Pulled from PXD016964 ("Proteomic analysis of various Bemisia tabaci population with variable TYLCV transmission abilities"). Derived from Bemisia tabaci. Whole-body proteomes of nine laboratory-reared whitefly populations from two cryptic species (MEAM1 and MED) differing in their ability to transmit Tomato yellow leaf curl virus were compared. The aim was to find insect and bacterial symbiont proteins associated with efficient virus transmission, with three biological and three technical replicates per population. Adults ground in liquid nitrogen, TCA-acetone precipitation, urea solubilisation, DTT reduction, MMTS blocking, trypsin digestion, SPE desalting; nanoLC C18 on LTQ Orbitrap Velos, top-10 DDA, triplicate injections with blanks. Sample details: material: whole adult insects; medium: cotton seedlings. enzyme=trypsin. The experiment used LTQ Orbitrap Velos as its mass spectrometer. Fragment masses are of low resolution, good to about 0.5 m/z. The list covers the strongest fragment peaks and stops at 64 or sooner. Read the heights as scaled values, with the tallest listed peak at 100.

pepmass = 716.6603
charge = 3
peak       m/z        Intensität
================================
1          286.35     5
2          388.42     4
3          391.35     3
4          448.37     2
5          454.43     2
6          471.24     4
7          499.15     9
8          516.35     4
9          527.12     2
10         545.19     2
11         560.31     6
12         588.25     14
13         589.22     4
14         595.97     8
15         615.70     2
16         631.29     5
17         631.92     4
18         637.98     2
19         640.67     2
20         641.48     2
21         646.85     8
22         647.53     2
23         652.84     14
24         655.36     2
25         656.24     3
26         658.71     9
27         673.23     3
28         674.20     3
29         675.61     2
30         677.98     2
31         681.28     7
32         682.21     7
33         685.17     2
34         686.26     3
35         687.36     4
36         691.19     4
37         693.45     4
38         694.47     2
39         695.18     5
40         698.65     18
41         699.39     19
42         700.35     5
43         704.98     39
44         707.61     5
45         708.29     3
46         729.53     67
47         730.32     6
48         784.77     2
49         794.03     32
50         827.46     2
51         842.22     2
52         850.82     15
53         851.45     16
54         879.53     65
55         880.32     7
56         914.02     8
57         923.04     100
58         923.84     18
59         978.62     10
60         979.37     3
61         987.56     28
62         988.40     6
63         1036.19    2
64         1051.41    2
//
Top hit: SSESGNEPVAASGDSDQSAKPK (0.99)
Modified residues: none | Elemental formula: C85H138N26O39 | Theoretical neutral mass: 2146.9614 Da | Precursor mass error: -1.1 ppm | Share of listed intensity explained: 57% | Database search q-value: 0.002 | Organism: Bemisia tabaci | Observed mass: 2146.959 Da | Specificity: one end was not made by the enzyme | Residues the ladder does not order: P8-V9, S12-K22
Identified fragments:
b6-NH3+: 545.19
y11++: 560.31
y12++: 595.97
y13++: 631.29
y20-H2O+++: 652.84
y20+++ or y6+: 658.71
b7-H2O+: 673.23
b7+: 691.19
y15++: 729.53
y16++: 794.03
y17++: 850.82
y18++: 879.53
y19++: 923.04
y20-H2O++: 978.62
y20++: 987.56